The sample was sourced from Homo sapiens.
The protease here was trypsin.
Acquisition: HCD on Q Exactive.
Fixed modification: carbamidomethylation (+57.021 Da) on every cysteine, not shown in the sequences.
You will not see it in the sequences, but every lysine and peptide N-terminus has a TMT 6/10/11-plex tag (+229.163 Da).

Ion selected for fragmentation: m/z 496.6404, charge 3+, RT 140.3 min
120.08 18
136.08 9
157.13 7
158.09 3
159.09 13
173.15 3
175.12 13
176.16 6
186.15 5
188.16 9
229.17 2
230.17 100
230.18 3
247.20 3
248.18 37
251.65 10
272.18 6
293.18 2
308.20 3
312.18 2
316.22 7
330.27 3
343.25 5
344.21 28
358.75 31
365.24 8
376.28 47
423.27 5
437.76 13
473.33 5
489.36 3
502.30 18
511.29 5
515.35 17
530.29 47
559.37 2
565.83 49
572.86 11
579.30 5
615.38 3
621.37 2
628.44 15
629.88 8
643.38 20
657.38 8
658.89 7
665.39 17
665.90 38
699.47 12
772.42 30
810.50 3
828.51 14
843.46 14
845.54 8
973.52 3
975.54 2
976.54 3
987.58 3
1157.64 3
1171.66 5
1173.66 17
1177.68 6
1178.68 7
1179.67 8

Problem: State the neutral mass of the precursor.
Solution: Neutral mass: 1486.899 Da; formula: (m/z − 1.00728) × 3.

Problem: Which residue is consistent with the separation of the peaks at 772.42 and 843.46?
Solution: The peaks are 71.04 apart, matching alanine (A) with residue mass 71.04.

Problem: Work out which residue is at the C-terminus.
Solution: The residue is lysine (K).

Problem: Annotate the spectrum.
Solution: imm(W) = 159.09; cleaved tag = 230.17; a1 = 316.22; b1 = 344.21; y4(2+) = 358.75; y1 = 376.28; y5(2+) = 423.27; a2 = 502.30; y2-NH3 = 515.35; b2 = 530.29; y7(2+) = 572.86; a3 = 615.38; y3-NH3 = 628.44; b3 = 643.38; y4-NH3 = 699.47; b4 = 772.42; y5-NH3 = 828.51; b5 = 843.46; y5 = 845.54

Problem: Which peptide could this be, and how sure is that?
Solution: NWIEALRK, probability 99%

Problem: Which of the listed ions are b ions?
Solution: b1, b2, b3, b4 and b5.

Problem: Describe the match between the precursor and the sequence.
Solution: The calculated value is m/z 496.6415, and the resulting error is -2.2 ppm.

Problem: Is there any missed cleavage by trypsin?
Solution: 1 left uncut: after R7.